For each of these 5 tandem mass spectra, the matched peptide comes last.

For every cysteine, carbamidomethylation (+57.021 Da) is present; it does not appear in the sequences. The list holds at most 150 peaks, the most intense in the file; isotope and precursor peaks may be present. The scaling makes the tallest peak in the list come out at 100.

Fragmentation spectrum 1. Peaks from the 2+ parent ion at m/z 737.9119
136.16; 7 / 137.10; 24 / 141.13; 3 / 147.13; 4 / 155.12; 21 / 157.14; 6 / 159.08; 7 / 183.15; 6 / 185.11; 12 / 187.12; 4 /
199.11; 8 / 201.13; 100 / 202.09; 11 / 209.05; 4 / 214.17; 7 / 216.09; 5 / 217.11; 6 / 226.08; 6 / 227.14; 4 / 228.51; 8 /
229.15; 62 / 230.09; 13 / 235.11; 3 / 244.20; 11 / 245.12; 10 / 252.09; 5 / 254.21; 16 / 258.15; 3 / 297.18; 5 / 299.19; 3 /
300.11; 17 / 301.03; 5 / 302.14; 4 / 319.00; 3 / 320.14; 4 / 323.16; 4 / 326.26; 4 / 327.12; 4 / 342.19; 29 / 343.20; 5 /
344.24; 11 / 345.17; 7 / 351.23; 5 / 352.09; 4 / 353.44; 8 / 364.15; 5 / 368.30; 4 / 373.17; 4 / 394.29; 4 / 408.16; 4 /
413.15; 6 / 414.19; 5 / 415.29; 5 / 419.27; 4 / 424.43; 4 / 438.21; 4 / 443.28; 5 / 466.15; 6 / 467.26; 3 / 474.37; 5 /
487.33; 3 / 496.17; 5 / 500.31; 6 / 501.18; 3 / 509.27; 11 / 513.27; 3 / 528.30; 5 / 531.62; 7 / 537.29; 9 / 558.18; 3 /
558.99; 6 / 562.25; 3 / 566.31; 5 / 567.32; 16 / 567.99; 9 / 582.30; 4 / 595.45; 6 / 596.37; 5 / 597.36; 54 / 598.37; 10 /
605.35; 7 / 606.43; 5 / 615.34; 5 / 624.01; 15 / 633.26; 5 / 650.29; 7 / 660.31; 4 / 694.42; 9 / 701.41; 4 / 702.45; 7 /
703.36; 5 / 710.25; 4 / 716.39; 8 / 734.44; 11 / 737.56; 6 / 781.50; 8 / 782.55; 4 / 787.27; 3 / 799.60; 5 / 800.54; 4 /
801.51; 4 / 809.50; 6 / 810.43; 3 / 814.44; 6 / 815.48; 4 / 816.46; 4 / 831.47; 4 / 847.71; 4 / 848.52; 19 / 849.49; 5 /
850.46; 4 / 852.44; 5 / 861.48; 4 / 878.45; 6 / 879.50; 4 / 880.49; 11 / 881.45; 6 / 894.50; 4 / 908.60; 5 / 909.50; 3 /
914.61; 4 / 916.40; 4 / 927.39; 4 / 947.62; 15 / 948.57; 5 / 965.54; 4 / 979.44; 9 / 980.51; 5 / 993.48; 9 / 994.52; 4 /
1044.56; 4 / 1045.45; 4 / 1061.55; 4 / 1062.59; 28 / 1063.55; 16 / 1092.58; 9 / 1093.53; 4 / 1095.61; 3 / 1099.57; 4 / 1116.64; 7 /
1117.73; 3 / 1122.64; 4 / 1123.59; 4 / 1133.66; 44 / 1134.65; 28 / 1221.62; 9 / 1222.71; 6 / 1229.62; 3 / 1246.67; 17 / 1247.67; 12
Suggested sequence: DILADVNHPFVVK[Label:13C(6)15N(2)]
Conf.: 0.99
Modified residues: a heavy SILAC label on K13
Organism: Homo sapiens
Precursor neutral mass: 1473.809 Da
Annotated peaks: 137.10 y1-H2O; 155.12 y1; 201.13 a2; 229.15 b2; 254.21 y2; 342.19 b3; 413.15 b4; 528.30 b5; 567.32 y10^2; 597.36 y5; 598.37 y5+i; 624.01 y11^2; 716.39 y6-H2O; 734.44 y6; 831.47 y7-NH3; 848.52 y7; 849.49 y7+i; 878.45 b8; 947.62 y8; 948.57 y8+i; 1044.56 y9-H2O; 1062.59 y9; 1063.55 y9+i; 1116.64 y10-NH3; 1117.73 y10-NH3+i; 1122.64 b10; 1123.59 b10+i; 1133.66 y10; 1134.65 y10+i; 1221.62 b11; 1222.71 b11+i; 1246.67 y11; 1247.67 y11+i

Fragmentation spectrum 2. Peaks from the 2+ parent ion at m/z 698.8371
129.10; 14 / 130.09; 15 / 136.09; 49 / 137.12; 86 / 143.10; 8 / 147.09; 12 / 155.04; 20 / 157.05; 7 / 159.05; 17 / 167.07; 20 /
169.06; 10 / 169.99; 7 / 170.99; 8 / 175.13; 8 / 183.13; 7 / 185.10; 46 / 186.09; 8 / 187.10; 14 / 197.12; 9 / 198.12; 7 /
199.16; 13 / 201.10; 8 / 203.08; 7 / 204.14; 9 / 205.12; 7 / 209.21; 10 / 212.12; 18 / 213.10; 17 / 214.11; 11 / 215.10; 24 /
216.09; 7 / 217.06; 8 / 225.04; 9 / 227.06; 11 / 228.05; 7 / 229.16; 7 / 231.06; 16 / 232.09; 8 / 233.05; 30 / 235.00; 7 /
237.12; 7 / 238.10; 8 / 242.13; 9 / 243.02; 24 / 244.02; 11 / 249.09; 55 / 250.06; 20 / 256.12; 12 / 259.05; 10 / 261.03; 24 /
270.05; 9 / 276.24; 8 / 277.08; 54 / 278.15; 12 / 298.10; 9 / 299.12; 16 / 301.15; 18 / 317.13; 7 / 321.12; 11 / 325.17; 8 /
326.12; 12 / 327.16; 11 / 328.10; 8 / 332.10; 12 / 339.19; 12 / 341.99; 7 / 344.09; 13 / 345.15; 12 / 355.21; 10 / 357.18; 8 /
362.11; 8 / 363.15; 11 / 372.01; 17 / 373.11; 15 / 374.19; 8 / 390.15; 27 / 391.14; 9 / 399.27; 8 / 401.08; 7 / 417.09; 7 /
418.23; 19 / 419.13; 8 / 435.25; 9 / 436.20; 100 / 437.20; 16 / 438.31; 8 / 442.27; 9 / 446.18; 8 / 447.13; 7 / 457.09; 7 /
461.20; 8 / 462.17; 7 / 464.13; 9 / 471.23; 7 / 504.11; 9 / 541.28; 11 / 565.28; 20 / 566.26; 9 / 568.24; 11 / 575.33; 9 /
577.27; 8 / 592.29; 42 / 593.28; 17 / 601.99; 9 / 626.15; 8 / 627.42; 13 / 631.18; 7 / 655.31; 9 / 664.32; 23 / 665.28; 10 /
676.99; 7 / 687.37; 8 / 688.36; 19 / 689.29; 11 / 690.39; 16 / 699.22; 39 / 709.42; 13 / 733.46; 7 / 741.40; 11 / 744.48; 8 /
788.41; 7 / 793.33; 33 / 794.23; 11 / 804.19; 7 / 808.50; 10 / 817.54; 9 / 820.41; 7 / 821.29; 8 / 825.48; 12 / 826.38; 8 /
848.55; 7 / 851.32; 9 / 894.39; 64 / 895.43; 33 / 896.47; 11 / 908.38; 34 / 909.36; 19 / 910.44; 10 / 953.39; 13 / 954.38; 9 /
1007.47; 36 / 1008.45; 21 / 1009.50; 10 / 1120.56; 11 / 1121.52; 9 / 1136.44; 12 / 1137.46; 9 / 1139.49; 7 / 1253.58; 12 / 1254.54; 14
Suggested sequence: EMEITEVEPPGR[Label:13C(6)15N(4)]
Conf.: 0.99
Modified residues: a heavy SILAC label on R12
Organism: Homo sapiens
Precursor neutral mass: 1395.660 Da
Annotated peaks: 167.07 y1-H2O; 185.10 y1; 225.04 y2-NH3; 233.05 a2; 242.13 y2; 243.02 b2-H2O; 261.03 b2; 321.12 y3-H2O; 339.19 y3; 362.11 a3; 372.01 b3-H2O; 390.15 b3; 391.14 b3+i; 418.23 y4-H2O; 436.20 y4; 437.20 y4+i; 565.28 y5; 566.26 y5+i; 664.32 y6; 665.28 y6+i; 793.33 y7; 794.23 y7+i; 894.39 y8; 895.43 y8+i; 1007.47 y9; 1008.45 y9+i; 1136.44 y10

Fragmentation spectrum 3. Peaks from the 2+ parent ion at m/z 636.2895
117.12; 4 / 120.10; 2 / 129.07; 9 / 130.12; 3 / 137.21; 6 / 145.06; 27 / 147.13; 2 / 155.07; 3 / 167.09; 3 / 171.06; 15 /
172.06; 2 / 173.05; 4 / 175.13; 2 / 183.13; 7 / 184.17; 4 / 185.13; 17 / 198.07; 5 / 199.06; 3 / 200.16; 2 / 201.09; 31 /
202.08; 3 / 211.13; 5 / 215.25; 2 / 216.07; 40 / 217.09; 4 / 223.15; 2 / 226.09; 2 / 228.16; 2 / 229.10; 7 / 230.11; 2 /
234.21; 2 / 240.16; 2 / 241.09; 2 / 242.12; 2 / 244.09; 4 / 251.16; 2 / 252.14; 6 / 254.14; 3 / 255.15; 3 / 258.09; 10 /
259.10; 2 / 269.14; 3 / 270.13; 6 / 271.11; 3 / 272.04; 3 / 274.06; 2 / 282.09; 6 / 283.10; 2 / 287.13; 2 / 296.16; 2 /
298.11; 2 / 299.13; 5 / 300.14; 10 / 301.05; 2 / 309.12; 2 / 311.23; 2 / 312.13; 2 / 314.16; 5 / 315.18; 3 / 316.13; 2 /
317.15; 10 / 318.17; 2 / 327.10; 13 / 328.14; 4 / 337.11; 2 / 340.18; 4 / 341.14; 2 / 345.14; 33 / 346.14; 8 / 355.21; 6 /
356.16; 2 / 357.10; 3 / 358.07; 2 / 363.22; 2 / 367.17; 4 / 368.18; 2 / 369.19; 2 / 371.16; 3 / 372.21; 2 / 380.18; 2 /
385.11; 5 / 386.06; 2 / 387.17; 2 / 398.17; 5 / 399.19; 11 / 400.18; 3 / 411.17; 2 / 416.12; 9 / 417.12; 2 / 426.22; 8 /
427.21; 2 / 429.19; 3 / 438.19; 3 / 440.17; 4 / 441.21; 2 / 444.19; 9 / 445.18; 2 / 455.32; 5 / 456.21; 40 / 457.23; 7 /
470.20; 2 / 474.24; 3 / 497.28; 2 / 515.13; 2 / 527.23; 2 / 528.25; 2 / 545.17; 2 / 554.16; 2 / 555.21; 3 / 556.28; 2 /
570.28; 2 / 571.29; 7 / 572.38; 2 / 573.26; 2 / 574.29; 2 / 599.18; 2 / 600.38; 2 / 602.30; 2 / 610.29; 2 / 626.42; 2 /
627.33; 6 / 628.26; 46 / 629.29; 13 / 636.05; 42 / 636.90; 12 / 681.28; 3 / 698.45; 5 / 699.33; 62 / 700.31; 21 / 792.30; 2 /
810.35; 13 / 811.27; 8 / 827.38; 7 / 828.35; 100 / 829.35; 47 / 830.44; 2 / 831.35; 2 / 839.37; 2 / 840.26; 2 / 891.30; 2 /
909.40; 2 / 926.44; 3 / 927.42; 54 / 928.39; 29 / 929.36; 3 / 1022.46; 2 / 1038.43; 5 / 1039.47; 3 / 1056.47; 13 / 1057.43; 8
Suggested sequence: SGAEVEAGDAAER[Label:13C(6)15N(4)]
Conf.: 0.99
Modified residues: a heavy SILAC label on R13
Organism: Homo sapiens
Precursor neutral mass: 1270.564 Da
Annotated peaks: 117.12 a2; 145.06 b2; 167.09 y1-H2O; 185.13 y1; 198.07 b3-H2O; 216.07 b3; 296.16 y2-H2O; 314.16 y2; 317.15 a4; 327.10 b4-H2O; 345.14 b4; 367.17 y3-H2O; 385.11 y3; 416.12 a5; 426.22 b5-H2O; 427.21 b5-H2O+i; 438.19 y4-H2O; 444.19 b5; 445.18 b5+i; 456.21 y4; 457.23 y4+i; 571.29 y5; 572.38 y5+i; 573.26 b6; 628.26 y6; 629.29 y6+i; 681.28 y7-H2O; 699.33 y7; 700.31 y7+i; 810.35 y8-H2O; 828.35 y8; 829.35 y8+i; 927.42 y9; 928.39 y9+i; 1038.43 y10-H2O; 1056.47 y10; 1057.43 y10+i

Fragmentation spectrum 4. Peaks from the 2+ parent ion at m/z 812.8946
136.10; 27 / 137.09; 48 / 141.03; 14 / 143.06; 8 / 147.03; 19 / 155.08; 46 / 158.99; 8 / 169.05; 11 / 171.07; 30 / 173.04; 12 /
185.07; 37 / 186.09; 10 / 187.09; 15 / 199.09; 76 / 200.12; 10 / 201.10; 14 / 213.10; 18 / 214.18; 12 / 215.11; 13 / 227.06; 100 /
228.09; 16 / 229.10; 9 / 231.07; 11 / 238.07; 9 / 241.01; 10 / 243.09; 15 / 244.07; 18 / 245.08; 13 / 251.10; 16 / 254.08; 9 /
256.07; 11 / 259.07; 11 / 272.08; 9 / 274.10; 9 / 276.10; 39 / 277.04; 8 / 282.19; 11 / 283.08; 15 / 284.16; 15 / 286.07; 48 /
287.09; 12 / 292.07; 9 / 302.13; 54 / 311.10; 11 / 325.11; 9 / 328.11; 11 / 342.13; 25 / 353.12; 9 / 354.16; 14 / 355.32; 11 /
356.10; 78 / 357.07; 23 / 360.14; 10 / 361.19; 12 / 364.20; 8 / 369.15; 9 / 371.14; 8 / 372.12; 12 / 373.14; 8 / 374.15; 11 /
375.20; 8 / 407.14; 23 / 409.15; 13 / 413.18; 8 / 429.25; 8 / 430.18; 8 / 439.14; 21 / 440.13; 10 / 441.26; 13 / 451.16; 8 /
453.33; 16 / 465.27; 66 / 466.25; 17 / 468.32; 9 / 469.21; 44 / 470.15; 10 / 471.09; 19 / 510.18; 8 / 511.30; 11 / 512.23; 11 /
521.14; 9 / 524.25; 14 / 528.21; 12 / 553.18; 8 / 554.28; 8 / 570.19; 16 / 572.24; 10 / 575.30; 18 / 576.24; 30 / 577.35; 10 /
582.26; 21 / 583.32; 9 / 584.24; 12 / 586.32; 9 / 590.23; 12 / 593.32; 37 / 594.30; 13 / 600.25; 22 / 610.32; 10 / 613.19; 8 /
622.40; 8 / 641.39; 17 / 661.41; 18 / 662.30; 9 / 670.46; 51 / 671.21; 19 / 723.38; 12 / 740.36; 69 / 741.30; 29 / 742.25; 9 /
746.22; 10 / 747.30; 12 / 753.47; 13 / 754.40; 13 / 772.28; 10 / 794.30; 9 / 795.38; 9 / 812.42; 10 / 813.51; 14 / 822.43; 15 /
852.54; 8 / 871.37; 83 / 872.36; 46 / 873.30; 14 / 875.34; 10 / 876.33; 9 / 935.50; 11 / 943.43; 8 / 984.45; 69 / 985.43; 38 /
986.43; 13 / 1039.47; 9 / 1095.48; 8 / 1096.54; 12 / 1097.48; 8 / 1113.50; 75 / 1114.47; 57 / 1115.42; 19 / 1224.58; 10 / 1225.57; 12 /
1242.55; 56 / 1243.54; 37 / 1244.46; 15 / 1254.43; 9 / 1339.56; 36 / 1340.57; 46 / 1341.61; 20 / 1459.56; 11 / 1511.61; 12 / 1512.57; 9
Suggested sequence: LGDPEELMFQYFK[Label:13C(6)15N(2)]
Conf.: 0.99
Modified residues: a heavy SILAC label on K13
Organism: Homo sapiens
Precursor neutral mass: 1623.775 Da
Annotated peaks: 136.10 immonium Y; 137.09 y1-H2O; 143.06 a2; 155.08 y1; 171.07 b2; 284.16 y2-H2O; 286.07 b3; 302.13 y2; 465.27 y3; 466.25 y3+i; 512.23 b5; 575.30 y4-H2O; 576.24 y4-NH3; 577.35 y4-NH3+i; 593.32 y4; 594.30 y4+i; 670.46 y10^2; 740.36 y5; 741.30 y5+i; 754.40 b7; 871.37 y6; 872.36 y6+i; 984.45 y7; 985.43 y7+i; 1095.48 y8-H2O; 1113.50 y8; 1114.47 y8+i; 1224.58 y9-H2O; 1225.57 y9-NH3; 1242.55 y9; 1243.54 y9+i; 1339.56 y10; 1511.61 y12; 1512.57 y12+i

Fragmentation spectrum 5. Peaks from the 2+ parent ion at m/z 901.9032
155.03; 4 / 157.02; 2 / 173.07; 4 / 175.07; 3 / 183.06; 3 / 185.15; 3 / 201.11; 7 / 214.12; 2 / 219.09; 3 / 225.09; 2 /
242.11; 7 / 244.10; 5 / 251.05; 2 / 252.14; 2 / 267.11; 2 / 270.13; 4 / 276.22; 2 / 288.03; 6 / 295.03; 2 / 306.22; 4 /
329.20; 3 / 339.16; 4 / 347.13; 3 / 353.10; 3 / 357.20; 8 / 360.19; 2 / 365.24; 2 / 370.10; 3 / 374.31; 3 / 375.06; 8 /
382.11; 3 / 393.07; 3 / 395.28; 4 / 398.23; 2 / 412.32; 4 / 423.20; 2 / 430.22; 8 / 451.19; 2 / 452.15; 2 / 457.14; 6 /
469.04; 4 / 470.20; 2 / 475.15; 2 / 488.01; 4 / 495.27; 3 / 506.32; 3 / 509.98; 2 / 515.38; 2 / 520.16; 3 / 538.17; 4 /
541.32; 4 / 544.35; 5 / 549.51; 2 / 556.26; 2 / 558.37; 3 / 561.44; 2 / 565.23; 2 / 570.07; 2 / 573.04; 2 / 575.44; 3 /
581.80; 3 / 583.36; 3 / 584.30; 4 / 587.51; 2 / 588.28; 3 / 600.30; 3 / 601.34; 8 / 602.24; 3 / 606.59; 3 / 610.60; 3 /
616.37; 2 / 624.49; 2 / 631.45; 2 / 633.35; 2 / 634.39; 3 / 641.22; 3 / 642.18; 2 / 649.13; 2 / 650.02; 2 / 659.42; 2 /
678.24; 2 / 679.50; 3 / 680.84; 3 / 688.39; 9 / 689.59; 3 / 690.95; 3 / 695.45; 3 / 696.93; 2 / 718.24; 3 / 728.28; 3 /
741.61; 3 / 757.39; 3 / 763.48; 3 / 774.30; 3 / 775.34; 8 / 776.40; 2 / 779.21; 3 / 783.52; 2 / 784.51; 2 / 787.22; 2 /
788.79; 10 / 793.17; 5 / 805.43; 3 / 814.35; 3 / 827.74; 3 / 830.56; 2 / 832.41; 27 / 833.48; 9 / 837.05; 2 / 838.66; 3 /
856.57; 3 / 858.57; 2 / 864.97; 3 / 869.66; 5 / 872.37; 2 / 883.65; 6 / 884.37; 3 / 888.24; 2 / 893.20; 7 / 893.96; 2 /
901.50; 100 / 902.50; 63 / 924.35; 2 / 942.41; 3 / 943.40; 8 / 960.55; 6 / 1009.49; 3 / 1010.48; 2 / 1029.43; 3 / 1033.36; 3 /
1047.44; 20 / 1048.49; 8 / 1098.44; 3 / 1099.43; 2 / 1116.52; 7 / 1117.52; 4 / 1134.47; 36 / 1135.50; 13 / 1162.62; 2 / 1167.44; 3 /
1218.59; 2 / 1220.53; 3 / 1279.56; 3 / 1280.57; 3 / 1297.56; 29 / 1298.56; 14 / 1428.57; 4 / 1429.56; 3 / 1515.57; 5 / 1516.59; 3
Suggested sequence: LSSSMYSSQGSSGSSQSK[Label:13C(6)15N(2)]
Conf.: 0.99
Modified residues: a heavy SILAC label on K18
Organism: Homo sapiens
Precursor neutral mass: 1801.792 Da
Annotated peaks: 155.03 y1; 173.07 a2; 183.06 b2-H2O; 201.11 b2; 225.09 y2-NH3; 242.11 y2; 270.13 b3-H2O; 288.03 b3; 347.13 a4; 357.20 b4-H2O; 370.10 y3; 375.06 b4; 457.14 y4; 506.32 b5; 544.35 y5; 584.30 y6-NH3; 601.34 y6; 602.24 y6+i; 641.22 a6; 688.39 y7; 728.28 a7; 757.39 y8-H2O; 775.34 y8; 776.40 y8+i; 814.35 y9-H2O; 832.41 y9; 833.48 y9+i; 942.41 y10-H2O; 960.55 y10; 1029.43 y11-H2O; 1047.44 y11; 1048.49 y11+i; 1098.44 b11-NH3; 1099.43 b11-NH3+i; 1116.52 y12-H2O; 1134.47 y12; 1135.50 y12+i; 1279.56 y13-H2O; 1297.56 y13; 1298.56 y13+i; 1428.57 y14; 1429.56 y14+i; 1515.57 y15; 1516.59 y15+i

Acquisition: Sample organism: Homo sapiens. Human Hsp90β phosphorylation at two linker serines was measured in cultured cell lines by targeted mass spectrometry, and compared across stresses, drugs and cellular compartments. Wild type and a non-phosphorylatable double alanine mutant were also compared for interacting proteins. The instrument was Orbitrap Fusion. Fragments were measured at unit resolution, so match them within 0.5 m/z.